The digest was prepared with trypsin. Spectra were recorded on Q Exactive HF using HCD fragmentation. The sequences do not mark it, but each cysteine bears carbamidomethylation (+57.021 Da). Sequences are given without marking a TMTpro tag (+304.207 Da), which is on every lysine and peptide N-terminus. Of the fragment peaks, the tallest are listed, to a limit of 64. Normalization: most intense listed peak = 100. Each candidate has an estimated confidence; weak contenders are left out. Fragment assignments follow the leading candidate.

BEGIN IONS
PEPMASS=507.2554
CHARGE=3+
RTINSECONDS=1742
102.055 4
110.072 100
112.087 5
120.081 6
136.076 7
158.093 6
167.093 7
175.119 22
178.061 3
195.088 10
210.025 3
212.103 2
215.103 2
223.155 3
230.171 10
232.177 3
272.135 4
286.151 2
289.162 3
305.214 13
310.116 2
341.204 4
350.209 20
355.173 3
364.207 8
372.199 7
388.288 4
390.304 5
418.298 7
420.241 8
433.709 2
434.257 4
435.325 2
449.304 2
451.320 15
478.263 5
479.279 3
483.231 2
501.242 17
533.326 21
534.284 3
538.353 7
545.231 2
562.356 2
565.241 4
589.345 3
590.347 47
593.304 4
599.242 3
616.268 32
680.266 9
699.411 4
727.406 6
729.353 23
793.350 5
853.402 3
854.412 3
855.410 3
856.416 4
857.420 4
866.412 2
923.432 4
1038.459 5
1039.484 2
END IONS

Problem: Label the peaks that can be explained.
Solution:
mz,ion
175.119,y1
289.162,y2
565.241,y4
680.266,y5
793.350,y6
418.298,b1
533.326,b2
590.347,b3
727.406,b4
364.207,b4(2+)
478.263,b6(2+)
158.093,y1-17
272.135,y2-17
372.199,y3-64
501.242,y4-64
616.268,y5-64
729.353,y6-64
866.412,y7-64
923.432,y8-64
1038.459,y9-64
390.304,a1
562.356,a3
699.411,a4
167.093,int(GH-28)
195.088,int(GH)
310.116,int(DGH)
102.055,imm. E
110.072,imm. H
112.087,imm. R-17
305.214,cleaved tag

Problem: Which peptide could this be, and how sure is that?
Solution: IDGHIDEM(ox)NR [99%]

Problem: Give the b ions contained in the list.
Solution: b1, b2, b3, b4 and b6.

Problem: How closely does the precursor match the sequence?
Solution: Computed m/z 507.2547, giving +1.5 ppm error.

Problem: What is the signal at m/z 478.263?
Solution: m/z 478.263 represents b6(2+), namely the first 6 residues (IDGHID), charge 2+.